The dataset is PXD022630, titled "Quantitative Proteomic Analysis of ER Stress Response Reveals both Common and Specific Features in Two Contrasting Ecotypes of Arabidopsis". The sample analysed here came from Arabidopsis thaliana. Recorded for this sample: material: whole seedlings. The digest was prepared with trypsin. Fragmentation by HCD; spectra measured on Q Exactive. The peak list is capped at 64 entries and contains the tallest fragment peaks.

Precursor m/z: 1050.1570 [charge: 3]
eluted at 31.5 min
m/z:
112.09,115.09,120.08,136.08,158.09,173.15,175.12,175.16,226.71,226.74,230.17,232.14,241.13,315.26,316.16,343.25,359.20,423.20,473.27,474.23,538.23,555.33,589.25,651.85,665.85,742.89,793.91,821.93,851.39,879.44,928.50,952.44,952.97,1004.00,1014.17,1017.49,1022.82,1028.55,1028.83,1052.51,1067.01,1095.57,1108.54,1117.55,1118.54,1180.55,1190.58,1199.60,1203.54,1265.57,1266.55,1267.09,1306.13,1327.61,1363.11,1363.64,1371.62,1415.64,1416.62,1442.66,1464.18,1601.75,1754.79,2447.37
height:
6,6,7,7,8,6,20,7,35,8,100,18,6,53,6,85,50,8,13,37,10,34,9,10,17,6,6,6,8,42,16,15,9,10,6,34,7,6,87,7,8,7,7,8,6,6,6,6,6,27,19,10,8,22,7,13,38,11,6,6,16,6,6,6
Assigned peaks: Imm-R-NH3 112.09, Imm-F 120.08, Imm-Y 136.08, y1-NH3 158.09, y1 175.12, tag ion 230.17, a1 315.26, b1 343.25, y3-CH4SO 359.20, y3 423.20, b6++ 473.27, y4-CH4SO 474.23, y4 538.23, b3 555.33, y5-CH4SO 589.25, b10++ 665.85, b12++ 742.89, b14++ 821.93, y7-CH4SO 851.39, b15++ 879.44, b6-NH3 928.50, y8-CH4SO 952.44, b16++ 952.97, b17++ 1017.49, p-CH4SO+++ 1028.83, b18++ 1067.01, b19-H2O++ 1108.54, b19++ 1117.55, y21++ 1180.55, b20-NH3++ 1190.58, b9-NH3 1199.60, b22++ 1306.13, y11-CH4SO 1327.61, b23++ 1363.64, y16-CH4SO 1754.79
Ranked matches:
* [TMT6plex]-LPDSFRPSSNPGTGDFEVTYVDDTM[Oxidation]R 99%
Formula: C133[13C]4H207N34[15N]O48S
Mass error: -5.3 ppm
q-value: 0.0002
Measured neutral mass: 3147.449 Da
Order not shown by the fragments: P2-D3, S4-F5, P7-N10, P11-G12, T13-G14, Y20-D22, T24-M25